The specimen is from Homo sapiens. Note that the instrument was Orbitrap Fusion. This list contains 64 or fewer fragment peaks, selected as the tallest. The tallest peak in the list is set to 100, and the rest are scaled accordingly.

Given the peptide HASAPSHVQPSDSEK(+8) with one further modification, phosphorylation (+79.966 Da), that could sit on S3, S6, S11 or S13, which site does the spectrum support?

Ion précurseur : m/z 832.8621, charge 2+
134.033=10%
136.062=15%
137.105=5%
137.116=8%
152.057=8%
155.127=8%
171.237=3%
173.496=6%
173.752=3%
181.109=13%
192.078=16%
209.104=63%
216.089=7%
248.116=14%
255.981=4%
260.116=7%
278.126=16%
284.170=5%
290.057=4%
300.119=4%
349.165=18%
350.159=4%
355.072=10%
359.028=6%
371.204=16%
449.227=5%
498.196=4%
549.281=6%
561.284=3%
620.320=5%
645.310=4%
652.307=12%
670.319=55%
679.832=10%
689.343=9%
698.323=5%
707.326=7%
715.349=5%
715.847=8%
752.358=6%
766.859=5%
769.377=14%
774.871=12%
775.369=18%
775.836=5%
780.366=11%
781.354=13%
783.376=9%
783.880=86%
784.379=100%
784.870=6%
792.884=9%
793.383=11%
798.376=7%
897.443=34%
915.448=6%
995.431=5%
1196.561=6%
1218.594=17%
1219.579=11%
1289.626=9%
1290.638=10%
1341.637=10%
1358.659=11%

HAS(ph)APSHVQPSDSEK(+8), modified at S3. ion(s): y12²⁺ at 645.310, y11 at 1218.594 and y12 at 1289.626 | fits: S3 | does not fit: S6. Modification at S3 explains y7 at 798.376, y11 at 1218.594 and y12 at 1289.626; modification at S11 does not. When tested against y3 at 371.204, y11 at 1218.594 and y12 at 1289.626, the placement at S3 holds and the placement at S13 does not.

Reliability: confident, 99%
Matched peaks:
- y1, 155.127
- y2, 284.170
- y3, 371.204
- y6, 670.319
- y7, 798.376
- y8, 897.443
- y8²⁺, 449.227
- y10²⁺, 561.284
- y11, 1218.594
- y12, 1289.626
- y12²⁺, 645.310
- b2, 209.104
- b9, 995.431
- y1-H2O, 137.116
- y6-H2O, 652.307
- y7-H2O, 780.366
- y7-NH3, 781.354
- y13-H3PO4, 1358.659
- y13-H3PO4²⁺, 679.832
- y14-H3PO4²⁺, 715.349
- b3-H3PO4, 278.126
- b4-H3PO4, 349.165
- b8-H3PO4, 769.377
- b12-H3PO4, 1196.561
- a2, 181.109
- p-H3PO4²⁺, 783.880
- internal-PSD, 300.119
- internal-PSHVQ, 549.281
- y14-H3PO4²⁺ isotope, 715.847
- p-H3PO4²⁺ isotope, 784.379
- p-H3PO4²⁺ 2nd isotope, 784.870
- y11 isotope, 1219.579
- y12 isotope, 1290.638